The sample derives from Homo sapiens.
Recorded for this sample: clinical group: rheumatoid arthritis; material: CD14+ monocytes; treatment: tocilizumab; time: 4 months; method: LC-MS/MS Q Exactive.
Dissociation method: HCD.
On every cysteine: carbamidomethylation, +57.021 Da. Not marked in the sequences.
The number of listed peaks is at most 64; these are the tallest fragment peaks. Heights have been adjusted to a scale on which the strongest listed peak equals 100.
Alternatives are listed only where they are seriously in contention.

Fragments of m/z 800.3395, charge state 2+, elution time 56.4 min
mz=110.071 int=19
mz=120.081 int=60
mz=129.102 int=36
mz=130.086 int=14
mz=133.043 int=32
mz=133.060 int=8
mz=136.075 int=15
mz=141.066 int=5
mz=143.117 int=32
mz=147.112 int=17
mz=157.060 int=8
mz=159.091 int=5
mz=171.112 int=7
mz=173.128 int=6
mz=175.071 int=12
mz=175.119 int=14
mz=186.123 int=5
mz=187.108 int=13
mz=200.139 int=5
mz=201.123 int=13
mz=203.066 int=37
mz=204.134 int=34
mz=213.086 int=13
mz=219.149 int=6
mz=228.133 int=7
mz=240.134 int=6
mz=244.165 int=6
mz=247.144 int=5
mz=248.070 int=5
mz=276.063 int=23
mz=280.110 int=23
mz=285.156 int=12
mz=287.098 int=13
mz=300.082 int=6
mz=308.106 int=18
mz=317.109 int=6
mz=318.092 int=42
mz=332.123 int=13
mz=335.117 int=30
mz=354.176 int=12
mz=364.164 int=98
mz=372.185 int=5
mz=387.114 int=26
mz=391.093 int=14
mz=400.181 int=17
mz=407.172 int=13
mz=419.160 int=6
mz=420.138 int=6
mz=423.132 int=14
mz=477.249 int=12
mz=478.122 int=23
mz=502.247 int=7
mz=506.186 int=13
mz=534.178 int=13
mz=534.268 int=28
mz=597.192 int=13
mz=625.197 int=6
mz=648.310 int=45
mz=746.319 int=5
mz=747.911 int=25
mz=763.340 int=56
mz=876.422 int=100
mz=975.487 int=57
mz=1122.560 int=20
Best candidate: SDDCFVLDNGLCGK
Conf.: 99%
Mods: only the fixed ones
Chemical formula: C65H102N18O25S2
Calculated mass: 1598.6705 Da
Mass error: -3.8 ppm
Explained intensity: 75%
Cleavages seen: 12 of 13
Protein match: Macrophage-capping protein (CAPG, P40121)
Residues: 279-292
Assignments:
* 120.081 = imm F
* 129.102 = y_1-H2O
* 130.086 = y_1-NH3
* 133.043 = imm C(cam)
* 143.117 = int(GL-CO)
* 147.112 = y_1
* 171.112 = int(GL)
* 175.071 = a_2
* 186.123 = y_2-H2O
* 187.108 = y_2-NH3
* 203.066 = b_2
* 204.134 = y_2
* 219.149 = int(FV-CO)
* 247.144 = int(FV)
* 248.070 = int(DC-CO)
* 276.063 = int(DC)
* 280.110 = int(CF-CO)
* 285.156 = int(NGL)
* 287.098 = int(DNG)
* 300.082 = b_3-H2O
* 308.106 = int(CF)
* 318.092 = b_3
* 364.164 = y_3
* 391.093 = int(DDC)
* 400.181 = int(LDNG)
* 407.172 = int(CFV)
* 423.132 = int(DCF)
* 477.249 = y_4
* 478.122 = b_4
* 534.268 = y_5
* 648.310 = y_6
* 746.319 = y_7-NH3
* 763.340 = y_7
* 876.422 = y_8
* 975.487 = y_9
* 1122.560 = y_10